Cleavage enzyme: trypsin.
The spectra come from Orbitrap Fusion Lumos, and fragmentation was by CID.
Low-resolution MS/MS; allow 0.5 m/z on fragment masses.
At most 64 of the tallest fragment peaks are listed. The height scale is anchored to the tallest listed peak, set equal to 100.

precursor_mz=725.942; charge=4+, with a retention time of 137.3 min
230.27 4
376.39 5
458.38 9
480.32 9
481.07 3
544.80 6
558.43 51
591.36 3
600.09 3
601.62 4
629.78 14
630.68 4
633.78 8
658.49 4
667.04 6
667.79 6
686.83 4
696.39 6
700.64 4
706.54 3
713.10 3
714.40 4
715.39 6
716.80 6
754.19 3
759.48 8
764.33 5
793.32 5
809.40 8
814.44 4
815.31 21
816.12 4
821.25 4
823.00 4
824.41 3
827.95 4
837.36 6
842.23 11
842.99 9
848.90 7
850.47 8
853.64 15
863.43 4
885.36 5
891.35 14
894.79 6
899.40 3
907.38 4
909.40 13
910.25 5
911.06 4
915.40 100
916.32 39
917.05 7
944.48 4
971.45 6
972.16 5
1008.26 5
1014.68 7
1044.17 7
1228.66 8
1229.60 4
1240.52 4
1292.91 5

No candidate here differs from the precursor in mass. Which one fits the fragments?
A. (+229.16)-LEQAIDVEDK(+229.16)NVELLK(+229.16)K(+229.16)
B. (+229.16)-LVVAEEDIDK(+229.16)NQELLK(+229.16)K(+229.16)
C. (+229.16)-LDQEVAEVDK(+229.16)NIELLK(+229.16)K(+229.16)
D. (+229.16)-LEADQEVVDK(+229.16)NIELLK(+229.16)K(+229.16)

Choice C ((+229.16)-LDQEVAEVDK(+229.16)NIELLK(+229.16)K(+229.16)).

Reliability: almost certain, 99%
Assignments: 376.39 y1; 480.32 y4^2+; 837.36 y8^2+; 894.79 y9^2+; 629.78 y10^3+; 1044.17 y12^2+; 815.31 y15^3+; 853.64 y16^3+; 458.38 b2; 715.39 b4; 814.44 b5; 1014.68 b7; 1228.66 b9; 850.47 b11^2+; 809.40 y15-18^3+; 558.43 a3; 1229.60 b9 isotope